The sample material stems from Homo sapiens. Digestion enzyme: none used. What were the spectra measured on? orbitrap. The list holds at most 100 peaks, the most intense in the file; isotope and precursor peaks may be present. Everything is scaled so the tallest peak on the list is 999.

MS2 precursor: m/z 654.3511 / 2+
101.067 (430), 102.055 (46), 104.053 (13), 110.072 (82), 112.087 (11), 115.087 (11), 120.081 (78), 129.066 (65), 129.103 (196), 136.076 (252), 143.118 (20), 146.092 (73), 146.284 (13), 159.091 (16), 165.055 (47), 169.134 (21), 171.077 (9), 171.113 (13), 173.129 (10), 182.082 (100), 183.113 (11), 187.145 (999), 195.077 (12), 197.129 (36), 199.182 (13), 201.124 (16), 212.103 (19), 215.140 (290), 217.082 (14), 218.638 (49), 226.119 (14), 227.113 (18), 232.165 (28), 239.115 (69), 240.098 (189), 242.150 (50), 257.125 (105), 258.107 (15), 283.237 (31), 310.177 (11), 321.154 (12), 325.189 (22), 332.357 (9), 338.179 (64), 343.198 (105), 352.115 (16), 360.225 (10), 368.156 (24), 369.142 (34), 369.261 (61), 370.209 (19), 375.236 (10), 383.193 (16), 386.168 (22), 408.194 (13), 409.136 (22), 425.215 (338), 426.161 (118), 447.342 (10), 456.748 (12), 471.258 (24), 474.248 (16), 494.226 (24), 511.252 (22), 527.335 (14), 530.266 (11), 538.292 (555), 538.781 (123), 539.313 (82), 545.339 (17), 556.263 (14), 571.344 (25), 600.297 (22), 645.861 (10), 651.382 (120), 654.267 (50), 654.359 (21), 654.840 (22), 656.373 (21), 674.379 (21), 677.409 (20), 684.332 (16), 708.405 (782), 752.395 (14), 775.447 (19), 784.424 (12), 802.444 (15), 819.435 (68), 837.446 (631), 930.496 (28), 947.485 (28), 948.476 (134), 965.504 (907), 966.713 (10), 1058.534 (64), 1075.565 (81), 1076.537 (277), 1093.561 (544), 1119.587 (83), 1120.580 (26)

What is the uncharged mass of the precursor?
1306.688 Da = 2 × (m/z − 1.00728).

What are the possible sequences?
1. TLQQEGLLSRY (almost certain)

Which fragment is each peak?
102.055 immonium E
112.087 immonium R-17
136.076 immonium Y
143.118 int GL-28
171.113 int GL
173.129 int LS-28
182.082 y1
183.113 int LS-18
187.145 a2
197.129 b2-18
201.124 int LS
215.140 b2
240.098 int QE-18
242.150 int LQ
257.125 int QQ
258.107 int QE
321.154 y2-17
325.189 b3-18
338.179 y2
343.198 b3
368.156 int QQE-18
370.209 int LQQ
386.168 int QQE
408.194 y3-17
425.215 y3
471.258 b4
474.248 y8-18^2
538.292 y4
538.781 y9-17^2
600.297 b5
651.382 y5
708.405 y6
752.395 b7-18
819.435 y7-18
837.446 y7
947.485 y8-18
948.476 y8-17
965.504 y8
1075.565 y9-18
1076.537 y9-17
1093.561 y9

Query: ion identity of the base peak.
That peak, m/z 187.145, is a2: the first 2 residues (TL), charge 1+, minus CO.